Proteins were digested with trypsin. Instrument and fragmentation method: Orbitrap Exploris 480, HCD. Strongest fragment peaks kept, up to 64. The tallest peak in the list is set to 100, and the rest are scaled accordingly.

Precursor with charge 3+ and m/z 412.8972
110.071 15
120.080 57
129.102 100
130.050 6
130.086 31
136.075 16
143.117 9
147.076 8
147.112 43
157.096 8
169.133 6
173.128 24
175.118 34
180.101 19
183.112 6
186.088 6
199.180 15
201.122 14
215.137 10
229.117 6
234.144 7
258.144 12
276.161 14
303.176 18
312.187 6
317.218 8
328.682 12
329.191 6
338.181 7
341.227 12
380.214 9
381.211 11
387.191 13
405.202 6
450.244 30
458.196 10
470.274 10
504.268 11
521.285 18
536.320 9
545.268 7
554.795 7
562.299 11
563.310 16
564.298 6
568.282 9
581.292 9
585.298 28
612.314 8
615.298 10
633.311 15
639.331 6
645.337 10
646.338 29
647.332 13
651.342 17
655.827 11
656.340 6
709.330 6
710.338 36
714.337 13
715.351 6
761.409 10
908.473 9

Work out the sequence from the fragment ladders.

The uncharged mass of the precursor at m/z 412.8972 (3+) is 1235.670 Da.

The y-ion series, read from the C-terminus, with a start of 19.018 (water plus a proton):
y1 147.112: +128.094 = K
y2 276.161: +129.049 = E
y3 405.202: +129.041 = E
y4 504.268: +99.066 = V
y5 633.311: +129.043 = E
y6 761.409: +128.098 = K
y7 908.473: +147.064 = F
Subtracting the last y ion from MH+: 328.20 = an unresolved gap

These steps get as far as [328.20 Da]FKEVEEK, leaving the gaps open.

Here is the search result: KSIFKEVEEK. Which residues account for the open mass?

328.20 Da is KSI, whose residues add up to 328.211.
Calculated mass 1235.676 Da; observed 1235.670 Da.

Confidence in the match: secure
Peak assignments: 147.112 (y1 +K), 276.161 (y2 +E), 405.202 (y3 +E), 504.268 (y4 +V), 633.311 (y5 +E), 761.409 (y6 +K), 381.211 (y6++), 908.473 (y7 +F), 554.795 (y9++ +SI), 129.102 (y1-H2O), 130.086 (y1-NH3), 258.144 (y2-H2O), 387.191 (y3-H2O), 615.298 (y5-H2O), 312.187 (b3-NH3), 120.080 (immonium F)